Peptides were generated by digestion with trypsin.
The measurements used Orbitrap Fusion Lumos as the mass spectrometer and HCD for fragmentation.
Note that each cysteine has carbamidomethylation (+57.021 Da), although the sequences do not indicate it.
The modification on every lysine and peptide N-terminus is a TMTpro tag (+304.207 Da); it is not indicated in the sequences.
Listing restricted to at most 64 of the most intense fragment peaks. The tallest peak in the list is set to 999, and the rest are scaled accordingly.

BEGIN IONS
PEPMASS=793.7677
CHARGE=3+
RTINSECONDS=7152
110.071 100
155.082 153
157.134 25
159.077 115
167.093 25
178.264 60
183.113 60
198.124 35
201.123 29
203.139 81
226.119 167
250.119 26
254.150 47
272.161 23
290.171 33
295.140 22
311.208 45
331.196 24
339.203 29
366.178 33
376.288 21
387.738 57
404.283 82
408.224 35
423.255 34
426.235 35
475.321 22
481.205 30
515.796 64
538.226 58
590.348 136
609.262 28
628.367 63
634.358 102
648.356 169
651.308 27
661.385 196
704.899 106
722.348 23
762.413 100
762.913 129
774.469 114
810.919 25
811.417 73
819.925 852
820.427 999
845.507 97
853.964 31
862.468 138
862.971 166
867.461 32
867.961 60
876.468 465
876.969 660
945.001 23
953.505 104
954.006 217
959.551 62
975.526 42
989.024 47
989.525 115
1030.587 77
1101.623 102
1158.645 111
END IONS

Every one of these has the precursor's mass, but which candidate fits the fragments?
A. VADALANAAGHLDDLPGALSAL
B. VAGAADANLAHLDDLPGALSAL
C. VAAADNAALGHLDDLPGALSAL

Option A, VADALANAAGHLDDLPGALSAL.

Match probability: 99%
Peak labels: 110.071 (immonium H), 155.082 (int(PG)), 159.077 (int(SA)), 183.113 (int(LS-H2O)), 201.123 (int(LS)), 203.139 (y(2)), 226.119 (int(PGA)), 272.161 (y(3)-H2O), 290.171 (y(3)), 339.203 (int(LPGA)), 366.178 (int(HLD)), 376.288 (a(1)), 404.283 (b(1)), 426.235 (int(PGALS)), 475.321 (b(2)), 481.205 (int(HLDD)), 590.348 (b(3)), 628.367 (y(7)), 648.356 (b(11)²⁺), 661.385 (b(4)), 704.899 (b(12)²⁺), 762.413 (b(13)²⁺), 762.913 (b(13)²⁺ M+1), 774.469 (b(5)), 810.919 (b(14)-H2O²⁺), 811.417 (b(14)-NH3²⁺), 819.925 (b(14)²⁺), 820.427 (b(14)²⁺ M+1), 845.507 (b(6)), 867.461 (b(15)-H2O²⁺), 867.961 (b(15)-NH3²⁺), 876.468 (b(15)²⁺), 876.969 (b(15)²⁺ M+1), 953.505 (b(17)²⁺), 954.006 (b(17)²⁺ M+1), 959.551 (b(7)), 989.024 (b(18)²⁺), 1030.587 (b(8)), 1101.623 (b(9)), 1158.645 (b(10))